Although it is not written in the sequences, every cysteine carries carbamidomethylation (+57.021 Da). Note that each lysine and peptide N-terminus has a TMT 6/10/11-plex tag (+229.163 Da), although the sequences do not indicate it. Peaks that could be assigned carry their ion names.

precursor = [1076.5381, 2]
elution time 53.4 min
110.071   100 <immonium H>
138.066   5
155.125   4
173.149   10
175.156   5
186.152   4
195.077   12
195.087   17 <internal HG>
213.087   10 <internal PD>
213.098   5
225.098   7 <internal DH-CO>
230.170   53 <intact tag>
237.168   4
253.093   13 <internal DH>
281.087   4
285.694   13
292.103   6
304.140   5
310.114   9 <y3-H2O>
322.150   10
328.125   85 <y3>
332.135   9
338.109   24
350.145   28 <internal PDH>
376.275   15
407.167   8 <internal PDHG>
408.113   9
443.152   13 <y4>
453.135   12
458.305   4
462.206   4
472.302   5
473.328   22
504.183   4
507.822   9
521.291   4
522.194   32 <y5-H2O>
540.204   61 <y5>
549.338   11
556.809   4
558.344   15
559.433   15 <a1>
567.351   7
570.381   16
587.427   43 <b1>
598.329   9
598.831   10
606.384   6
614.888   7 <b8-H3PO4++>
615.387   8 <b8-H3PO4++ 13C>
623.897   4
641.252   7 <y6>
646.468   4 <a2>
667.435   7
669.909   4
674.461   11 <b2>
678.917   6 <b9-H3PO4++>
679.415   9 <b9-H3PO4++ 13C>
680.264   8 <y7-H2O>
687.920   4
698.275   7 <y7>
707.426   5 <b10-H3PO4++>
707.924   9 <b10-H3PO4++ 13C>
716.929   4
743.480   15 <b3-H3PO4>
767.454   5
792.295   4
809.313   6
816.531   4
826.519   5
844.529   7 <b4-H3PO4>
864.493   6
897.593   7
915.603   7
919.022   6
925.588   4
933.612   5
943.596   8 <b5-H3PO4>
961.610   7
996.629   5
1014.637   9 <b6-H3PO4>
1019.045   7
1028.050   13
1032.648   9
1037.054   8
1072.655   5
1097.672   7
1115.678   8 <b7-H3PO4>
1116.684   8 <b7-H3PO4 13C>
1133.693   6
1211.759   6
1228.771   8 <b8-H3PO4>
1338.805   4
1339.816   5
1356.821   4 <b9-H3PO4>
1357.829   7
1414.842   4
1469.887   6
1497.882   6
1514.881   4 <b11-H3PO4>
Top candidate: KSS[+79.9663]TVATLQGTPDHGD
Chance of being right: 0.75
Could also be: KSST[+79.9663]VATLQGTPDHGD [0.20]

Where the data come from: The sample was prepared from Homo sapiens. Experimental condition: strain: HuCCT1; material: biliary tract cancer cells; extract: IMAC phosphopeptide enrichment. Digestion was done with trypsin. What were the spectra measured on? Q Exactive.